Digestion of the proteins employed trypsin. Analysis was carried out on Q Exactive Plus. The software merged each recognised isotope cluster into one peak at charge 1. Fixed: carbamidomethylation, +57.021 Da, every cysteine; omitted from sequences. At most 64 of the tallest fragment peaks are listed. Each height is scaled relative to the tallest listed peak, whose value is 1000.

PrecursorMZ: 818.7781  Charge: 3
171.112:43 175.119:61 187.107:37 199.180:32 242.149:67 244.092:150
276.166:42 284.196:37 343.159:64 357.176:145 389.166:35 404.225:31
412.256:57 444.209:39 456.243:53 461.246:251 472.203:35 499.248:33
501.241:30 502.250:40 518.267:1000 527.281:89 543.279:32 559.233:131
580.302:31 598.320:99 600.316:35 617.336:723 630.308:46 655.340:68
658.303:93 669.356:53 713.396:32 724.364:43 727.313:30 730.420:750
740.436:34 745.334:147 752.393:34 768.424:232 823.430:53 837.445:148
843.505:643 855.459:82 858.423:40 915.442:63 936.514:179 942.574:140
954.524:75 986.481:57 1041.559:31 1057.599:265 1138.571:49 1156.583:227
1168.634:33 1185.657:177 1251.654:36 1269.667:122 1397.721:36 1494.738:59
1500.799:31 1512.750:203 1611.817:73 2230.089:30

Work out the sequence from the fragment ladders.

At charge 3+, a precursor m/z of 818.7781 gives a neutral mass of 2453.312 Da.

y series from the C-terminal end, starting value H2O + H+ (19.018):
y1 175.119: +156.101 = R
y2 276.166: +101.047 = T
y3 404.225: +128.059 = Q
y4 461.246: +57.021 = G
y5 518.267: +57.021 = G
y6 617.336: +99.069 = V
y7 730.420: +113.084 = L/I
y8 843.505: +113.085 = L/I
y9 942.574: +99.069 = V
y10 1057.599: +115.025 = D
y11 1185.657: +128.058 = Q
y? 1500.799: +315.142 = residues not identified by this step
The gap from the last y ion to the whole peptide (MH+) is 953.52, which corresponds to residues not identified by this step

b series read N-terminus first; origin at a proton (1.007):
b2 171.112: +170.105 = a mass that would fit A + V, or G + L/I
b3 284.196: +113.084 = L/I
b4 412.256: +128.060 = Q
b5 527.281: +115.025 = D
b6 598.320: +71.039 = A
b7 655.340: +57.020 = G
b8 768.424: +113.084 = L/I
b9 855.459: +87.035 = S
b10 954.524: +99.065 = V
b11 1041.559: +87.035 = S
b12 1156.583: +115.024 = D
b13 1269.667: +113.084 = L/I
b14 1397.721: +128.054 = Q
b15 1512.750: +115.029 = D
b16 1611.817: +99.067 = V

These singly charged ions give only part of the sequence: [170.105 Da]LQDAGLSVSDLQDVLLVGGQTR. L stands for leucine or isoleucine, which have the same mass.

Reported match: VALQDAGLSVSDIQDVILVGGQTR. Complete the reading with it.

170.105: VA, 170.106 by calculation
Whole peptide: calculated 2453.313 Da, measured 2453.312.

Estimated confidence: 99%
Explained peaks: 518.27 y(5) | 730.42 y(7) | 617.34 y(6) | 843.51 y(8) | 1057.60 y(10) | 461.25 y(4) | 768.42 b(8) | 1156.58 b(12) | 1512.75 b(15) | 936.51 b(10)-H2O | 1185.66 y(11) | 244.09 int(QD) | 837.45 b(9)-H2O | 357.18 int(LQD) | 942.57 y(9) | 1269.67 b(13) | 598.32 b(6) | 527.28 b(5) | 855.46 b(9) | 954.52 b(10) | 1611.82 b(16) | 655.34 b(7) | 242.15 int(LQ) | 343.16 int(QDV) | 175.12 y(1) | 1494.74 b(15)-H2O | 412.26 b(4) | 456.24 int(IQDV) | 1138.57 b(12)-H2O | 171.11 b(2) | 276.17 y(2) | 444.21 int(SDIQ) | 284.20 b(3) | 187.11 int(SV) | 1397.72 b(14) | 1251.65 b(13)-H2O | 389.17 int(SVSD) | 472.20 int(DIQD) | 1168.63 y(11)-NH3 | 713.40 y(7)-NH3 | 404.23 y(3) | 1041.56 b(11) | 1500.80 y(14) | 501.24 y(5)-NH3